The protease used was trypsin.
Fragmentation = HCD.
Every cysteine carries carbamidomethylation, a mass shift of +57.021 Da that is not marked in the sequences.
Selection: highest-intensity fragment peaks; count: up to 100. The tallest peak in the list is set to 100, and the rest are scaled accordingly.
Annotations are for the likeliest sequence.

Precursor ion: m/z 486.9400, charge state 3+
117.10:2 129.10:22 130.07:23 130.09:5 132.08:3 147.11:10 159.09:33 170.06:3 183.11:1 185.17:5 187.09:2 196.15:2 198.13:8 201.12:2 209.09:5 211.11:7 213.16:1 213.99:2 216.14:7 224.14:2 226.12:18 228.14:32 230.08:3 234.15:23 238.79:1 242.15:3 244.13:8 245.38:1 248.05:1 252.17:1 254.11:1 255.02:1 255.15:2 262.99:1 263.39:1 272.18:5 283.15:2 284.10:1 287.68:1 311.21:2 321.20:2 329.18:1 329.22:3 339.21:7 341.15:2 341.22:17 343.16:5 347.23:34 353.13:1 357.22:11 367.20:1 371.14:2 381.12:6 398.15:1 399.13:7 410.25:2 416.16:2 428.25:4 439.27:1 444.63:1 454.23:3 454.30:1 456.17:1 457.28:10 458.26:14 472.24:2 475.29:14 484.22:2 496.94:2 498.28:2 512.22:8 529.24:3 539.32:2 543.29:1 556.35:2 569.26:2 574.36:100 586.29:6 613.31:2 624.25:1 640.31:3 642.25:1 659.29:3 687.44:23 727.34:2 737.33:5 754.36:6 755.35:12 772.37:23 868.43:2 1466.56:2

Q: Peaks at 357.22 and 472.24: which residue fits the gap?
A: Delta = 115.02; match: asparagine (N) with deamidation (residue mass 115.03).

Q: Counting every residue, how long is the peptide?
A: The peptide is 12 residues long.

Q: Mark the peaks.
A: 129.10: y1-H2O, 130.09: y1-NH3, 147.11: y1, 159.09: imm. W, 183.11: int. LS-H2O, 185.17: int. IV-CO, 201.12: int. LS, 213.16: int. IV, 216.14: a2, 226.12: b2-H2O, 228.14: int. VQ, 230.08: int. N[Deamidated]N, 234.15: y2, 242.15: int. QL, 244.13: b2, 287.68: y5++, 329.18: int. QLS, 329.22: a3, 339.21: b3-H2O, 341.22: int. IVQ, 343.16: int. IN[Deamidated]N, 347.23: y3, 357.22: b3, 416.16: int. N[Deamidated]NW, 428.25: int. VQLS, 454.23: b4-H2O, 457.28: y4-H2O, 458.26: y4-NH3, 472.24: b4, 475.29: y4, 529.24: int. IN[Deamidated]NW, 543.29: y9-NH3++, 556.35: y5-H2O, 569.26: b5-NH3, 574.36: y5, 586.29: b5, 687.44: y6, 754.36: b6-H2O, 772.37: b6, 868.43: b7-NH3

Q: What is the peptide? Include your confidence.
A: DKIN[Deamidated]NWIVQLSK
Estimated confidence: 0.90
Competing matches: DKINN[Deamidated]WIVQLSK 0.05
Localization is not certain.